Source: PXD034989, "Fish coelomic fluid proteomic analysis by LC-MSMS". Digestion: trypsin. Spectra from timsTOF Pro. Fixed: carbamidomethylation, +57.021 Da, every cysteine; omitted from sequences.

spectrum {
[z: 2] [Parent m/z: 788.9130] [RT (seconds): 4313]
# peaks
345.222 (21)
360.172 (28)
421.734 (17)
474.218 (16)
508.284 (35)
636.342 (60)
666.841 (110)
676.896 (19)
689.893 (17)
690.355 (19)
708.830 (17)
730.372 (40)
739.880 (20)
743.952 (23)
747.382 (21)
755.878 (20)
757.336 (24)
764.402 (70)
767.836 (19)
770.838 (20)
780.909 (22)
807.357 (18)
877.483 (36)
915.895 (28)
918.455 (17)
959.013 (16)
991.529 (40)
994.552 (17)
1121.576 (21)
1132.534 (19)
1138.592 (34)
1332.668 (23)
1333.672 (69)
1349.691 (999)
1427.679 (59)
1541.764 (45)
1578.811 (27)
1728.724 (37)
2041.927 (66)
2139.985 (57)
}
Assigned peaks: 345.222 is y3 +LGR, 508.284 is y4 +Y, 636.342 is y5 +Q, 764.402 is y6 +Q, 877.483 is y7 +L, 991.529 is y8 +N, 1138.592 is y9 +F, 1349.691 is y11 +PN, 1121.576 is y9-NH3, 1332.668 is y11-NH3
Suggested sequence: VQPNFNLQQYLGR (secure, 99%)
Elemental formula: C71H109N21O20
Theoretical neutral mass: 1575.8158 Da
Share of listed intensity explained: 59%
Bonds covered: 8 of 12
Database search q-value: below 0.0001
Source protein: Apolipoprotein D (apodb, A0A8C9ZD08)
Protein positions: 29-41
Observed mass: 1575.811 Da
Residues the ladder does not order: V1-Q2, P3-N4, L11-R13